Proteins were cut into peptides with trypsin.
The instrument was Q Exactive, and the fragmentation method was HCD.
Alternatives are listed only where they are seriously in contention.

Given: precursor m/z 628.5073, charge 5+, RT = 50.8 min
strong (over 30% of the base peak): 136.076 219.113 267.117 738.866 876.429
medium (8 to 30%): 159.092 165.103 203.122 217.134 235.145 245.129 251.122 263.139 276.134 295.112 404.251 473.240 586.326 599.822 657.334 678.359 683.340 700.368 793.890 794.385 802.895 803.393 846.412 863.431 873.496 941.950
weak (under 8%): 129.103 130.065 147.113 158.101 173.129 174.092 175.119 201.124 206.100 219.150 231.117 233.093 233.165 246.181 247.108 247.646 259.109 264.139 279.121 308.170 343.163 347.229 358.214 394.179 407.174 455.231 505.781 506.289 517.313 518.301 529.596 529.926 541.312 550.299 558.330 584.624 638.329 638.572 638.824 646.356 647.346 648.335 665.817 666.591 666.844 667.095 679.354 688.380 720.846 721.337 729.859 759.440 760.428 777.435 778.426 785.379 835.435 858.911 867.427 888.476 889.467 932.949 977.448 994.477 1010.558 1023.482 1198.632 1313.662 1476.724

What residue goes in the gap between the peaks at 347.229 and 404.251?
The gap amounts to 57.022; the matching residue is glycine (G) at residue mass 57.021.

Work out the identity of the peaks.
129.103,y(1)-H2O
136.076,Imm-Y
147.113,y(1)
173.129,int TV-CO
201.124,int TV
203.122,int MV-CO
217.134,a(2)
231.117,int MV
235.145,int VY-CO
245.129,b(2)
246.181,y(2)
263.139,int VY
267.117,int YM-CO
276.134,int FQ
295.112,int YM
343.163,int DLN
347.229,y(3)
358.214,b(3)
394.179,int YMV
404.251,y(4)
407.174,int MFQ
455.231,b(4)-H2O
473.240,b(4)
505.781,y(9) 2+
541.312,y(5)
558.330,a(5)
584.624,y(15) 3+
586.326,b(5)
599.822,y(11) 2+
648.335,y(12)-H2O 2+
657.334,y(12) 2+
683.340,b(6)-NH3
688.380,y(6)
700.368,b(6)
729.859,y(13)-H2O 2+
738.866,y(13) 2+
785.379,p 4+
793.890,y(14)-H2O 2+
794.385,y(14)-NH3 2+
802.895,y(14) 2+
803.393,y(14) 2+ isotope
835.435,a(7)
846.412,b(7)-NH3
863.431,b(7)
867.427,y(15)-H2O 2+
873.496,y(8)
876.429,y(15) 2+
932.949,y(16)-H2O 2+
941.950,y(16) 2+
977.448,b(8)-NH3
994.477,b(8)
1010.558,y(9)
1023.482,y(17) 2+
1198.632,y(11)
1313.662,y(12)
1476.724,y(13)

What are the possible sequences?
PFIDLNYMVYMFQYDSTHGKFHGTVK, probability 90%

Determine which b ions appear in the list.
b2, b3, b4, b5, b6, b7 and b8.